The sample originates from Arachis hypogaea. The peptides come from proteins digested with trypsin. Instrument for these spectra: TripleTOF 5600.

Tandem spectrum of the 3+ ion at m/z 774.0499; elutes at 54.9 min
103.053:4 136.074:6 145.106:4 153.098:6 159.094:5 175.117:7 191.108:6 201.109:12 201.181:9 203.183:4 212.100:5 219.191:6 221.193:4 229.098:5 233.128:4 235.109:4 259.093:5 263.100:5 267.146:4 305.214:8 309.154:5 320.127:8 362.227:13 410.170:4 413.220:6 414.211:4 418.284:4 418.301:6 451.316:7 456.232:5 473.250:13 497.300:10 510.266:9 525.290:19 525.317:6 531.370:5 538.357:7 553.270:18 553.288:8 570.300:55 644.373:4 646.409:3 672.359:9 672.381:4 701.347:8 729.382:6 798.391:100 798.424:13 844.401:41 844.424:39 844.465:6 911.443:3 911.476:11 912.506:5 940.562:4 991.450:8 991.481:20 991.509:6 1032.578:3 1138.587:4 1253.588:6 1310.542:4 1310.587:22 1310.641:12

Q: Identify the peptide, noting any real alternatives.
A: [iTRAQ8plex]-GYFGDFFDGVLPMPPNSR - 99%

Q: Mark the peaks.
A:
136.07 → Y immonium
175.12 → y1
229.10 → internal PM
235.11 → internal DF-CO
263.10 → internal DF
305.21 → whole tag
309.15 → internal PPN
362.23 → b1
410.17 → internal DFF
473.25 → y4
497.30 → a2
525.29 → b2
553.27 → y5-NH3
570.30 → y5
644.37 → a3
672.36 → b3
701.35 → y6
729.38 → b4
798.39 → y7
844.42 → b5
911.48 → y8
991.48 → b6
1253.59 → b8
1310.59 → b9

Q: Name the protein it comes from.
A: CBS domain-containing protein (Ahy_B08g089001, A0A444XWI4), residues 437 to 454; number of other genes with the same peptide: 1.

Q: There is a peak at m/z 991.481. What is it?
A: For m/z 991.481, the assignment is b6: the first 6 residues (GYFGDF), charge 1+.